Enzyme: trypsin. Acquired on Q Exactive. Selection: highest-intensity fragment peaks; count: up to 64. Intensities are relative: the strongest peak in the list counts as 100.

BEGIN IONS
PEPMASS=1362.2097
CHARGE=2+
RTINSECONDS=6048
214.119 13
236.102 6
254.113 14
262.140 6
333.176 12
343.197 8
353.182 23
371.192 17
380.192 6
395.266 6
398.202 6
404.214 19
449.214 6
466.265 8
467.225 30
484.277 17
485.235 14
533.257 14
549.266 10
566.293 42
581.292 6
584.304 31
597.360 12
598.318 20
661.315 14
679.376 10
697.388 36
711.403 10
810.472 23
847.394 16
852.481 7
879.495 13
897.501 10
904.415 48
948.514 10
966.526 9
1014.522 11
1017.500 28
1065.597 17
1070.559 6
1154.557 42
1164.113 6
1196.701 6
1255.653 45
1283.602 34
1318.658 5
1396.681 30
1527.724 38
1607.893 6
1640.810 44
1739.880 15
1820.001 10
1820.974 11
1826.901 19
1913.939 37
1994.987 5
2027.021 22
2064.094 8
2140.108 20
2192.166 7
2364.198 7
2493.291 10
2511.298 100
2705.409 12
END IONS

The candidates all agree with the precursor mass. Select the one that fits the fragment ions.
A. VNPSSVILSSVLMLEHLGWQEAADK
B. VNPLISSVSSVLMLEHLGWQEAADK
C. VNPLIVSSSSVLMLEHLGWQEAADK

VNPSSVILSSVLMLEHLGWQEAADK, choice A. The number of matched b and y ions is 28 for A, 23 for B and 22 for C.

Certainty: 0.99
Explained peaks: {"b2+": 214.12, "y2+": 262.14, "y3+": 333.18, "int. PSSV": 371.19, "b4-H2O+": 380.19, "b4+": 398.20, "y4+": 404.21, "b5-H2O+": 467.23, "int. PSSVI": 484.28, "b5+": 485.24, "y5+": 533.26, "b6-H2O+": 566.29, "b6+": 584.30, "int. PSSVIL": 597.36, "y6+": 661.32, "b7-H2O+": 679.38, "b7+": 697.39, "b8+": 810.47, "y7+": 847.39, "b9-H2O+": 879.50, "b9+": 897.50, "y8+": 904.42, "b10-H2O+": 966.53, "y9+": 1017.50, "b11-H2O+": 1065.60, "y19++": 1070.56, "y10+": 1154.56, "y23++": 1255.65, "y11+": 1283.60, "y12+": 1396.68, "y13+": 1527.72, "y14+": 1640.81, "y15+": 1739.88, "b17+": 1820.00, "y16+": 1826.90, "y17+": 1913.94, "y18+": 2027.02, "y19+": 2140.11}